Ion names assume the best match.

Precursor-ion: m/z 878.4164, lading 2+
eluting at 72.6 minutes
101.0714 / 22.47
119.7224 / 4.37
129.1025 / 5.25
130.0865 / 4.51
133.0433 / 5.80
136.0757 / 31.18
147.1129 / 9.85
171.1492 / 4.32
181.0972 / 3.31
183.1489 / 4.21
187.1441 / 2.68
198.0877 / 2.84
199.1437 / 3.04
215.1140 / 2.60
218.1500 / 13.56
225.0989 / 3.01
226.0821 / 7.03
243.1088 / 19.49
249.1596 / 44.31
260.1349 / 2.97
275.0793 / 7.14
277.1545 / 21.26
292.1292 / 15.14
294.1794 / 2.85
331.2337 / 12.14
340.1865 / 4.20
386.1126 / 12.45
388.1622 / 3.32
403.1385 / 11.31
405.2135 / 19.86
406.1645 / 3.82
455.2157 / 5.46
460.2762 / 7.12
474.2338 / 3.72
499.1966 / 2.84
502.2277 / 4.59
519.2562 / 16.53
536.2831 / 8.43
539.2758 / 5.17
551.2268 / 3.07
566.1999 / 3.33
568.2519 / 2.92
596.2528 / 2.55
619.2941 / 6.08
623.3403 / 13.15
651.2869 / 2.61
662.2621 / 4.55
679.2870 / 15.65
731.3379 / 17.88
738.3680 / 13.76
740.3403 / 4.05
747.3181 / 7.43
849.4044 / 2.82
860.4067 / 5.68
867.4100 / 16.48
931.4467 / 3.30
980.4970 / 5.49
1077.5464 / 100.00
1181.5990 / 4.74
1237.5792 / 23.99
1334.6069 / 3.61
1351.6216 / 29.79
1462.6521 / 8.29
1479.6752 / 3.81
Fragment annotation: 147.1129 y1 +K; 218.1500 y2 +A; 331.2337 y3 +L; 460.2762 y4 +E; 623.3403 y5 +Y; 738.3680 y6 +D; 867.4100 y7 +E; 980.4970 y8 +I; 1077.5464 y9 +P; 539.2758 y9++; 1237.5792 y10 +C(cam); 619.2941 y10++; 1351.6216 y11 +N; 1479.6752 y12 +Q; 740.3403 y12++; 277.1545 b2 +LY; 405.2135 b3 +Q; 519.2562 b4 +N; 679.2870 b5 +C(cam); 129.1025 y1-H2O; 130.0865 y1-NH3; 849.4044 y7-H2O; 1462.6521 y12-NH3; 731.3379 y12-H2O++; 502.2277 b4-NH3; 662.2621 b5-NH3; 249.1596 a2; 215.1140 int(QN-CO); 243.1088 int(QN); 275.0793 int(NC(cam)); 292.1292 int(YQ); 340.1865 int(PIE); 403.1385 int(QNC(cam)); 455.2157 int(PIED); 566.1999 int(YQNC(cam)); 747.3181 int(PIEDYE); 101.0714 immonium Q; 133.0433 immonium C(cam); 136.0757 immonium Y
Potential peptides:
#1 LYQNC(cam)PIEDYELAK (prob. 0.99)
Chemical formula: C78H118N18O26S
Precursor error: -0.2 ppm
Matched intensity: 85%
Cleavages seen: 12 of 13
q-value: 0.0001
Stretches of unproven order: L1-Y2

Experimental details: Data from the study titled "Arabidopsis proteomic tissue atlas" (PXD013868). Derived from Arabidopsis thaliana. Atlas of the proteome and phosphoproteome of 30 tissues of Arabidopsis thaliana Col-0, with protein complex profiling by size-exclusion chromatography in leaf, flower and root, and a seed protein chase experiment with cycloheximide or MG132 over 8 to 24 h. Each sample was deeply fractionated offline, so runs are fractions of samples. Enzyme: trypsin. Fragmentation by HCD; spectra measured on Q Exactive HF.